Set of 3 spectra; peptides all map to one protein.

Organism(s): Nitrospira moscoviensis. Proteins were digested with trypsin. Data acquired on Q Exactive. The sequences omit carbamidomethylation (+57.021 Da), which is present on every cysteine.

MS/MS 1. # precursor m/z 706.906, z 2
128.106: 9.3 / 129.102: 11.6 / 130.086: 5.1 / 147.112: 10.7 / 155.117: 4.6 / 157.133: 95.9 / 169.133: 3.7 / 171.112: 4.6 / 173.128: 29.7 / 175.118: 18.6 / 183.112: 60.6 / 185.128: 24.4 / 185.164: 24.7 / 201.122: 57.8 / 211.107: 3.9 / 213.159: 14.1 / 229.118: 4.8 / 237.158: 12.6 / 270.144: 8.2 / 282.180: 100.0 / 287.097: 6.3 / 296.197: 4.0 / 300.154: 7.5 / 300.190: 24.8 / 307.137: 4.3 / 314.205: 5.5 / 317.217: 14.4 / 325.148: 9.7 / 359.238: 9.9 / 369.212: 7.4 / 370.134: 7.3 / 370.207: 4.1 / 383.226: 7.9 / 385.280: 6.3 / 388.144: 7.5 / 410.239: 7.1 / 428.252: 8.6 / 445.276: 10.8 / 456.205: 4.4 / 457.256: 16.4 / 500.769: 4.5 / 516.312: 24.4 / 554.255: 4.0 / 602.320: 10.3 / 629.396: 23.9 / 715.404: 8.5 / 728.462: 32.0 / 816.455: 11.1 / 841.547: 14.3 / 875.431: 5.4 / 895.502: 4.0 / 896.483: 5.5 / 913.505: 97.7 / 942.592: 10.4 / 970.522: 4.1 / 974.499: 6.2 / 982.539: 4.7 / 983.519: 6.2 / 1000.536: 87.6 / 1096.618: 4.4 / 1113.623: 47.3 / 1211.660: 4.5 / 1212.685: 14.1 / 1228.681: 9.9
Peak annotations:
mz,ion
175.118,y1 +R
359.238,y3 +AL
602.320,y5 +NE
715.404,y6 +L
816.455,y7 +T
913.505,y8 +P
457.256,y8²⁺
1000.536,y9 +S
500.769,y9²⁺
1113.623,y10 +I
1212.685,y11 +V
201.122,b2 +VT
300.190,b3 +V
895.502,y8-H2O
896.483,y8-NH3
983.519,y9-NH3
183.112,b2-H2O
282.180,b3-H2O
173.128,a2
157.133,int AL-CO
185.128,int AL
185.164,int VI-CO
213.159,int VI
296.197,int TVI-H2O
314.205,int TVI
First choice: VTVISPTLNEALR - very strong

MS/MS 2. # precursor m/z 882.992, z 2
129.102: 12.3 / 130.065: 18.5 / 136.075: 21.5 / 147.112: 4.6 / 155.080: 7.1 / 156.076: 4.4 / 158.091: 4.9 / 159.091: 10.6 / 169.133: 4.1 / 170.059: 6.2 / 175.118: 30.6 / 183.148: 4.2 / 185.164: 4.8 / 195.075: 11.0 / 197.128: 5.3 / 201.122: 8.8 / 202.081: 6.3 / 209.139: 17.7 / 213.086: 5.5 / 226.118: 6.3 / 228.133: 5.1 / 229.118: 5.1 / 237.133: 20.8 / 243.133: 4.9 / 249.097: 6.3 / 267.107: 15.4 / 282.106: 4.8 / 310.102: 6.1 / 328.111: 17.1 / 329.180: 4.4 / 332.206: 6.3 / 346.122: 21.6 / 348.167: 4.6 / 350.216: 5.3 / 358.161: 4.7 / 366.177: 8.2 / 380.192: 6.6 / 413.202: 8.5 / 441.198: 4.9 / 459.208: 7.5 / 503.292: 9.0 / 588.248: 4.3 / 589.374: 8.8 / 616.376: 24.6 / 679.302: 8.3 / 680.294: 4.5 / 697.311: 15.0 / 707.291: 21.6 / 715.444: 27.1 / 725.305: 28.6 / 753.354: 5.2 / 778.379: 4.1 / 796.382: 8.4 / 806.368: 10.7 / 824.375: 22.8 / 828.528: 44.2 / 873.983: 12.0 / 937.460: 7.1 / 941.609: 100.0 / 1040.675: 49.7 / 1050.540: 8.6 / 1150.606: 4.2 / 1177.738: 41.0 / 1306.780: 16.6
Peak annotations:
mz,ion
175.118,y1 +R
503.292,y4 +NTI
616.376,y5 +L
715.444,y6 +V
828.528,y7 +L
941.609,y8 +I
1040.675,y9 +V
1177.738,y10 +H
589.374,y10²⁺
1306.780,y11 +E
346.122,b3 +ETD
459.208,b4 +L
588.248,b5 +E
725.305,b6 +H
824.375,b7 +V
937.460,b8 +I
1050.540,b9 +L
158.091,y1-NH3
213.086,b2-H2O
328.111,b3-H2O
441.198,b4-H2O
707.291,b6-H2O
806.368,b7-H2O
697.311,a6
796.382,a7
873.983,parent-H2O²⁺
201.122,int DL-CO
209.139,int HV-CO
228.133,int LN
229.118,int DL
237.133,int HV
243.133,int LE
249.097,int EH-H2O
267.107,int EH
329.180,int LNT
348.167,int EHV-H2O
350.216,int HVI
358.161,int DLE
366.177,int EHV
380.192,int LEH
First choice: ETDLEHVILVLNTIR - very strong

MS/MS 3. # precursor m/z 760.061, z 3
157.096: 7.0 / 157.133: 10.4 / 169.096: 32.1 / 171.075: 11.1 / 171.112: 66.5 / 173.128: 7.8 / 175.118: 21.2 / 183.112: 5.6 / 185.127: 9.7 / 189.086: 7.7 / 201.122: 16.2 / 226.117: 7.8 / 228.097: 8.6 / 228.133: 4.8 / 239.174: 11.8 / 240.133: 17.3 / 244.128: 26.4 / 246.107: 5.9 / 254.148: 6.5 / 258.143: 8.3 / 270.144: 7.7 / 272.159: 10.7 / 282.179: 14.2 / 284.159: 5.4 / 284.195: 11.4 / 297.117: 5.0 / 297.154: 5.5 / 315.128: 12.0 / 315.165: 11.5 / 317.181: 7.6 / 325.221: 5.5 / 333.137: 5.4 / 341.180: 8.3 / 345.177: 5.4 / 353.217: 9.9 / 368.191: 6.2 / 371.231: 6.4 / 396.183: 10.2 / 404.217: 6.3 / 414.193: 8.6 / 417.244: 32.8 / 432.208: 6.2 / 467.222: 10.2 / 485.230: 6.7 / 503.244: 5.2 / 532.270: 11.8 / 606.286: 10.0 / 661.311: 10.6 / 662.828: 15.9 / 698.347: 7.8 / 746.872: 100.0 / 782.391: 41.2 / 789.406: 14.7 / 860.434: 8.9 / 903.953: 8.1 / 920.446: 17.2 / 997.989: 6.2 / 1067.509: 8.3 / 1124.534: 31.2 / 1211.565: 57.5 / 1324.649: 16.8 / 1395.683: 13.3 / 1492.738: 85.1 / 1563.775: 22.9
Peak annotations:
mz,ion
175.118,y1 +R
417.244,y3 +LE
532.270,y4 +D
661.311,y5 +E
789.406,y6 +K
920.446,y7 +M
1067.509,y8 +F
1124.534,y9 +G
1211.565,y10 +S
606.286,y10²⁺
1324.649,y11 +L
662.828,y11²⁺
1395.683,y12 +A
698.347,y12²⁺
1492.738,y13 +P
746.872,y13²⁺
1563.775,y14 +A
782.391,y14²⁺
860.434,y16²⁺ +GV
903.953,y17²⁺ +S
997.989,y19²⁺ +ST
171.112,b2 +VA
284.195,b3 +I
371.231,b4 +S
353.217,b4-H2O
157.096,int GV
157.133,int AI-CO
169.096,int AP
171.075,int ST-H2O
173.128,int IS-CO
183.112,int IS-H2O
185.127,int AI
189.086,int ST
201.122,int IS
226.117,int SGV-H2O
228.097,int TSG-H2O
228.133,int GVA
240.133,int APA
244.128,int SGV
246.107,int TSG
254.148,int AIS-H2O
258.143,int KE
272.159,int AIS
282.179,int PAL
315.165,int SGVA
333.137,int STSG
345.177,int TSGV
First choice: VAISTSGVAPALSGFMKEDLER - very strong

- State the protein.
  precorrin-2 dehydrogenase (NITMOv2_1745, A0A0K2GB39).

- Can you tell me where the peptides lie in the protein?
  VTVISPTLNEALR (41-53), ETDLEHVILVLNTIR (70-84), VAISTSGVAPALSGFMKEDLER (128-149).

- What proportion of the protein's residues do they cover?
  Sequence coverage is 23% (50 of 217 residues).